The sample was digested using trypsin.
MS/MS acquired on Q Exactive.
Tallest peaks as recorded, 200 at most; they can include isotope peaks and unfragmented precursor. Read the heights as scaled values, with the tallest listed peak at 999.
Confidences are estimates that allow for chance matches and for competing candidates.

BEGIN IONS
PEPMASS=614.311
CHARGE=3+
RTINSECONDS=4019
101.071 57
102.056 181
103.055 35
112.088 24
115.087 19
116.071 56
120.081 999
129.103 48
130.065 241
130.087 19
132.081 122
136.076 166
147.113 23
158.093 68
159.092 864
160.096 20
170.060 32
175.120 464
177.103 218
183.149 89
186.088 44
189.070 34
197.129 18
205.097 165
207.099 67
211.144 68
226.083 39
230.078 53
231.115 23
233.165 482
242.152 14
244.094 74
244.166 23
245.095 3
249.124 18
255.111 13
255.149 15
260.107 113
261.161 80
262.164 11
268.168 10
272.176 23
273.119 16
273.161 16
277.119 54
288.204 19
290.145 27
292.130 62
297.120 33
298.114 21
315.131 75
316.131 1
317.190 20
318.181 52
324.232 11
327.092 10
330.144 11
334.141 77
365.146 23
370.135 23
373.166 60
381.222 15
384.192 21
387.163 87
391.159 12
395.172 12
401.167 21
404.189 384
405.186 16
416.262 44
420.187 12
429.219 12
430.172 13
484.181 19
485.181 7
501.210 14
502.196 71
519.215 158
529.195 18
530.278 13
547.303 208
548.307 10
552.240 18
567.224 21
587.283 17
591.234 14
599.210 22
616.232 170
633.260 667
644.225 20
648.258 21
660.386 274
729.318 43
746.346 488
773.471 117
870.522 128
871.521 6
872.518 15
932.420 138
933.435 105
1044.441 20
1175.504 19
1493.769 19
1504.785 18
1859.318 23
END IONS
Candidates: {"MGAYQFEGSPLLMQIR": "99%"}
Modified residues: none | Calculated mass: 1839.9012 Da | Explained intensity: 33% | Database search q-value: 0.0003
Peaks accounted for:
  101.071 immonium Q
  102.056 immonium E
  112.088 immonium R-NH3
  120.081 immonium F
  136.076 immonium Y
  158.093 y1-NH3
  175.120 y1
  189.070 b2
  260.107 b3
  288.204 y2
  292.130 int(GAY)
  316.131 int(FEG-H2O)
  334.141 int(FEG)
  416.262 y3
  420.187 int(GAYQ)
  530.278 y4-NH3
  547.303 y4
  548.307 y4 iso1
  660.386 y5
  773.471 y6
  870.522 y7
  871.521 y7 iso1
Likely interfering peptide: FIGFEANEWLNDNDR/3 at m/z 613.95, with b2 261.161, y2 290.145, b3 318.181, y3 404.189, y4 519.215, y5 633.260, y6 746.346, y7 932.420, y9 1175.504